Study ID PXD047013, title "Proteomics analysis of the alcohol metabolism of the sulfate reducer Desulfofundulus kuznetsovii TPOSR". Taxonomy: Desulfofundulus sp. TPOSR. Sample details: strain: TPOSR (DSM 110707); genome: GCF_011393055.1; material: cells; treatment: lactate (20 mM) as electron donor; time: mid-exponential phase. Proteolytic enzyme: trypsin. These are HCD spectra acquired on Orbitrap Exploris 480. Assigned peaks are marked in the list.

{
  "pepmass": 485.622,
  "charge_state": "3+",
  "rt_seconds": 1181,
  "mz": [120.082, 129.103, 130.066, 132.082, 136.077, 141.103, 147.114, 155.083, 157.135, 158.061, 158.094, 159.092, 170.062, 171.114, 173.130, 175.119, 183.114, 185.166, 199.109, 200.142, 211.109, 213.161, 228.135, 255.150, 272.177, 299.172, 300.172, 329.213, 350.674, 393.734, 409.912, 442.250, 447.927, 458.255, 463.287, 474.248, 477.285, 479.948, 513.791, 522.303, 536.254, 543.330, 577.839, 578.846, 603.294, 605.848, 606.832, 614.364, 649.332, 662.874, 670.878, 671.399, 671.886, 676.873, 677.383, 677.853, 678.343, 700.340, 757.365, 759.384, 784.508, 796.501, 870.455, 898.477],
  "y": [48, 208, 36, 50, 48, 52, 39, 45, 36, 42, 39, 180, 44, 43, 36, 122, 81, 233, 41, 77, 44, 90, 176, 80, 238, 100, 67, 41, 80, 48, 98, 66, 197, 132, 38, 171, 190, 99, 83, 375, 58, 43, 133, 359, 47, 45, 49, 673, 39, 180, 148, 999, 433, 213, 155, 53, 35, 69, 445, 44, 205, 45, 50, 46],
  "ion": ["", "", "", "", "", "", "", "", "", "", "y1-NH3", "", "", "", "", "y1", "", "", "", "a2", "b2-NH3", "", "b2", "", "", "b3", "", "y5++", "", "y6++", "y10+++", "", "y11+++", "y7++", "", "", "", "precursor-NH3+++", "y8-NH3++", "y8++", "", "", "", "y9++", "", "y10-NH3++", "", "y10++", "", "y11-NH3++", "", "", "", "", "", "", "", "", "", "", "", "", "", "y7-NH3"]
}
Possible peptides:
#1 LNALKEELNRVR (99%)
Modified residues: none; Theoretical neutral mass: 1453.8365 Da; Intensity explained: 35%; From protein: Uncharacterized conserved protein YlxW, UPF0749 family (SAMN02745219_00642, A0A1M6CE50); Protein positions: 82-93; Observed mass: 1453.844 Da; Order not fixed by the main ion series: L8-V11